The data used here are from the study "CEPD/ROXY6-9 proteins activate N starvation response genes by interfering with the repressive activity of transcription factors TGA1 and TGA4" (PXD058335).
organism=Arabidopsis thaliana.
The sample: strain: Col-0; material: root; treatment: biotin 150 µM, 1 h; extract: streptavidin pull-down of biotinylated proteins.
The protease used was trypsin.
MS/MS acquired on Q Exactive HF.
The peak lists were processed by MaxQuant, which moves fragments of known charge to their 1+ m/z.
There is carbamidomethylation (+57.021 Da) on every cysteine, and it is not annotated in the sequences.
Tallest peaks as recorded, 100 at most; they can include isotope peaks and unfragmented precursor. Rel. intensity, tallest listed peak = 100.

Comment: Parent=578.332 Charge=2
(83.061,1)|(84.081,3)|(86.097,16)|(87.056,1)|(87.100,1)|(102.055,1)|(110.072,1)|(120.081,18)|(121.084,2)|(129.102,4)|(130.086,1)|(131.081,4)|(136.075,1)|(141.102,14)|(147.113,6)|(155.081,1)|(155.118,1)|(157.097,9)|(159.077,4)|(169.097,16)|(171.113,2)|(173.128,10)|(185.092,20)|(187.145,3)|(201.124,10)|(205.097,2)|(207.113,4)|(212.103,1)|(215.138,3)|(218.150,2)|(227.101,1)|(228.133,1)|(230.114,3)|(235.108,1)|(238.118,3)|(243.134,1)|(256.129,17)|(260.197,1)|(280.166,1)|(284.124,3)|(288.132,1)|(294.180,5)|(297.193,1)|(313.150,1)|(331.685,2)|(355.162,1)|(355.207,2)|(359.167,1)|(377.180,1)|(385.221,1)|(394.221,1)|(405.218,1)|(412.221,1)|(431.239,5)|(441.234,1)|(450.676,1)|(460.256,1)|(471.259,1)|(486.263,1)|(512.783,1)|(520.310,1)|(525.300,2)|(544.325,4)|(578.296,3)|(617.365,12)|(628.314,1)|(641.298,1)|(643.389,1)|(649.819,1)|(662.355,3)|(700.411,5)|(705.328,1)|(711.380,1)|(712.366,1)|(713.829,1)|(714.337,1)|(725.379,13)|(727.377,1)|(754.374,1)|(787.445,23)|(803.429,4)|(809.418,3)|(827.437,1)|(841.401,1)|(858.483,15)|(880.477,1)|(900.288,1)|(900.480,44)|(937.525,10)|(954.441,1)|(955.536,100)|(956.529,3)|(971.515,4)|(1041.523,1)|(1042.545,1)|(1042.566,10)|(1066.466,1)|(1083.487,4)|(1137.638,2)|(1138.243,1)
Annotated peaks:
y1 147.11
y2 294.18
y3 431.24
y4 544.33
y5 643.39
y6 700.41
y7 787.45
y8 858.48
y9 955.54
y10 1042.57
b2 201.12
y1-H2O 129.10
y1-NH3 130.09
y7-H2O^2 385.22
y9-H2O 937.53
y10-H2O^2 512.78
b3-H2O 280.17
a2 173.13
int. AS-CO 131.08
int. PA-CO 141.10
int. GV 157.10
int. AS 159.08
int. PA 169.10
int. SP 185.09
int. SPA-H2O 238.12
int. SPA 256.13
int. PASG 313.15
int. PASGV 412.22
int. PASGVI 525.30
immonium K-NH3 84.08
immonium L/I 86.10
immonium H 110.07
immonium F 120.08
immonium L/I iso1 87.10
immonium F iso1 121.08
Rank 1: LSPASGVIHFK (toss-up, 50%); alternatively ISPASGVIHFK (toss-up, 50%)
I/L variants: identical fragment masses.
Precursor neutral mass: 1154.649 Da